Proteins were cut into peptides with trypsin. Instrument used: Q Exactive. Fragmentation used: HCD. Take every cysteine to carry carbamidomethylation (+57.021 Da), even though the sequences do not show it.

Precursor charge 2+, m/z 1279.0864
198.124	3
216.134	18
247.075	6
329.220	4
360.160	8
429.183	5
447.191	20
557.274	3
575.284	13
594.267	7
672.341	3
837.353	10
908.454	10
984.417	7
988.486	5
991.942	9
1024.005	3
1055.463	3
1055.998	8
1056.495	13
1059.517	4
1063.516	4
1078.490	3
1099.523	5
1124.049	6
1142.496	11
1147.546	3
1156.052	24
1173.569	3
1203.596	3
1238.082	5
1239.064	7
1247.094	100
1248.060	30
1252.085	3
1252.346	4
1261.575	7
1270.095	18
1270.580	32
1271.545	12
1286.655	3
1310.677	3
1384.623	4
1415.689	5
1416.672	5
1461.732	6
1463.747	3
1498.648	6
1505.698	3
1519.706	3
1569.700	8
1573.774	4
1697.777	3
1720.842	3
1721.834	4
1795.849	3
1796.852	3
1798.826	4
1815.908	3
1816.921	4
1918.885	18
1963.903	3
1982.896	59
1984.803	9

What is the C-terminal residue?
It is arginine (R).

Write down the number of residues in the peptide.
Residues: 24.

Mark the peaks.
m/z 594.267: y5
m/z 837.353: y8
m/z 984.417: y9
m/z 1055.463: y10
m/z 1142.496: y11
m/z 1271.545: y12
m/z 1384.623: y13
m/z 1498.648: y14
m/z 1569.700: y15
m/z 1697.777: y16
m/z 1798.826: y17
m/z 1982.896: y19
m/z 991.942: y19(2+)
m/z 1055.998: y20(2+)
m/z 1099.523: y21(2+)
m/z 1156.052: y22(2+)
m/z 247.075: b2
m/z 360.160: b3
m/z 447.191: b4
m/z 575.284: b5
m/z 672.341: b6
m/z 988.486: b9
m/z 1059.517: b10
m/z 1173.569: b11
m/z 1286.655: b12
m/z 1415.689: b13
m/z 1573.774: b15
m/z 1720.842: b16
m/z 1963.903: b19
m/z 1078.490: y11-CH4SO
m/z 1505.698: y15-CH4SO
m/z 1918.885: y19-CH4SO
m/z 1024.005: y20-CH4SO(2+)
m/z 1147.546: y22-NH3(2+)
m/z 429.183: b4-H2O
m/z 557.274: b5-H2O
m/z 1247.094: p-CH4SO(2+)
m/z 1270.095: p-H2O(2+)
m/z 1270.580: p-NH3(2+)
m/z 198.124: internal SK-H2O
m/z 216.134: internal SK
m/z 329.220: internal LSK
m/z 1056.495: y20(2+) 13C
m/z 1721.834: b16 13C

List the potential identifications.
* MDLSKPSTQANLESAFGGESM[Oxidation]ANR (0.99)

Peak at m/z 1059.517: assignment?
The ion at m/z 1059.517 is b10, corresponding to the first 10 residues (MDLSKPSTQA), charge 1+.